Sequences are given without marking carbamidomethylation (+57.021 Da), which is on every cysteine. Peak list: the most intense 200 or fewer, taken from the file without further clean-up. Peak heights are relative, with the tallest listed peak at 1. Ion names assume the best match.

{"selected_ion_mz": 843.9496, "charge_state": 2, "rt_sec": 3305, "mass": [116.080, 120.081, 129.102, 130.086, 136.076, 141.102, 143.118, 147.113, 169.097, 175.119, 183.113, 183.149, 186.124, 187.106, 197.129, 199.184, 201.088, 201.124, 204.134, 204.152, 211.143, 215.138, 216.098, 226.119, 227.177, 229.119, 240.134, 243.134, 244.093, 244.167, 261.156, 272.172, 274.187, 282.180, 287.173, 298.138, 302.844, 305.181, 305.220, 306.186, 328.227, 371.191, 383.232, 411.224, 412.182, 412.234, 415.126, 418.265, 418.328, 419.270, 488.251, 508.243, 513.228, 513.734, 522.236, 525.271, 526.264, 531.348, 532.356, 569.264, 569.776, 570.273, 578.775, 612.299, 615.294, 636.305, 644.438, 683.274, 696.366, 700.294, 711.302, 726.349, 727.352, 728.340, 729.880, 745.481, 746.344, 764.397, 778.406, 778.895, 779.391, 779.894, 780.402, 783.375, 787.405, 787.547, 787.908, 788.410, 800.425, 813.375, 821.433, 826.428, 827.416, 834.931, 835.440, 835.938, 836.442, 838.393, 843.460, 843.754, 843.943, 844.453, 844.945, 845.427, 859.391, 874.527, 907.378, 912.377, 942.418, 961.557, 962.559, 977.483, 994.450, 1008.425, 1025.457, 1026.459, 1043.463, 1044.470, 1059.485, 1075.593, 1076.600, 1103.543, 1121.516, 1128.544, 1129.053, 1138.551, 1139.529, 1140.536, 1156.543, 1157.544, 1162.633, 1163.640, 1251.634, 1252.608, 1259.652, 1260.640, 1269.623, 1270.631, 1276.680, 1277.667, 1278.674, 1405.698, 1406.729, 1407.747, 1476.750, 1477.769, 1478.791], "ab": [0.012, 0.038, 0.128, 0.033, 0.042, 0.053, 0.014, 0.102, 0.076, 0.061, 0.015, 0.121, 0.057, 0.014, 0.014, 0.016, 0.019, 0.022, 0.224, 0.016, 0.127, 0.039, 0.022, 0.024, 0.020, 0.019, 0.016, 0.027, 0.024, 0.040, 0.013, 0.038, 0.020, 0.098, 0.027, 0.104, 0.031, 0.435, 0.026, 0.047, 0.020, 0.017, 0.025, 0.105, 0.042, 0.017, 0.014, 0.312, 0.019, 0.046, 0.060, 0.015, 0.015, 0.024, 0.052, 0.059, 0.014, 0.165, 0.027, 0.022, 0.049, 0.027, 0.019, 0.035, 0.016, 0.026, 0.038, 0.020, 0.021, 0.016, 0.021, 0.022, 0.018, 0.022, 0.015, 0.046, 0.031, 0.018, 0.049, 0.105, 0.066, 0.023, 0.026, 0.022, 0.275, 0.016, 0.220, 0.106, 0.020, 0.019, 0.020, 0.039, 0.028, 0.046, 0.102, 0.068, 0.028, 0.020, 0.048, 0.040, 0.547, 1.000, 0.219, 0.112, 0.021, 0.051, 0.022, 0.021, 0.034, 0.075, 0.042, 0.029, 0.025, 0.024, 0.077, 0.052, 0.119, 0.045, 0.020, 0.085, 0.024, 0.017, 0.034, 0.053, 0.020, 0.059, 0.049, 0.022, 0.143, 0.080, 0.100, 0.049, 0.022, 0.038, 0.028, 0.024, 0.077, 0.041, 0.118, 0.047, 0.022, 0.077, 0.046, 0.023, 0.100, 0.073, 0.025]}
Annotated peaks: 147.113: y1 +K; 204.134: y2 +G; 305.181: y3 +T; 418.265: y4 +I; 531.348: y5 +I; 644.438: y6 +I; 745.481: y7 +T; 874.527: y8 +E; 961.557: y9 +S; 1075.593: y10 +N; 1162.633: y11 +S; 1276.680: y12 +N; 1405.698: y13 +E; 1476.750: y14 +A; 787.405: y15++ +P; 211.143: b2 +LP; 282.180: b3 +A; 411.224: b4 +E; 525.271: b5 +N; 612.299: b6 +S; 726.349: b7 +N; 813.375: b8 +S; 942.418: b9 +E; 1043.463: b10 +T; 1156.543: b11 +I; 1269.623: b12 +I; 129.102: y1-H2O; 130.086: y1-NH3; 186.124: y2-H2O; 187.106: y2-NH3; 287.173: y3-H2O; 1259.652: y12-NH3; 729.880: y14-H2O++; 778.406: y15-H2O++; 778.895: y15-NH3++; 508.243: b5-NH3; 1025.457: b10-H2O; 1138.551: b11-H2O; 1139.529: b11-NH3; 1251.634: b12-H2O; 1252.608: b12-NH3; 183.149: a2; 1128.544: a11; 834.931: precursor-H2O++; 835.440: precursor-NH3++; 843.943: precursor++; 141.102: internal PA-CO; 169.097: internal PA; 197.129: internal TI-H2O; 201.088: internal AE; 215.138: internal TI; 216.098: internal EN-CO; 227.177: internal II; 244.093: internal EN; 298.138: internal PAE; 412.182: internal PAEN; 306.186: y3 isotope; 419.270: y4 isotope; 532.356: y5 isotope; 727.352: b7 isotope; 779.391: y15-NH3++ isotope; 779.894: y15-NH3++ 2nd isotope; 780.402: y15-NH3++ 3rd isotope; 787.908: y15++ isotope; 788.410: y15++ 2nd isotope; 835.938: precursor-NH3++ isotope; 836.442: precursor-NH3++ 2nd isotope; 962.559: y9 isotope; 1026.459: b10-H2O isotope; 1044.470: b10 isotope; 1076.600: y10 isotope; 1140.536: b11-NH3 isotope; 1157.544: b11 isotope; 1163.640: y11 isotope; 1270.631: b12 isotope
Match: LPAENSNSETIIITGK 99%
Molecular formula: C72H123N19O27
Precursor mass error: +0.6 ppm
Explained intensity: 66%
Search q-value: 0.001
From protein: Vigilin (Hdlbp, Q8VDJ3)
Location: 617-632
Peptide ends: one end was not made by the enzyme

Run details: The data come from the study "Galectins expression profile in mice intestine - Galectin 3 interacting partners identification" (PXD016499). The sample was taken from Mus musculus. Experimental condition: strain: C57BL/6; material: jejunum enterocytes. Peptides were produced with trypsin as the protease. Precursors were fragmented using HCD.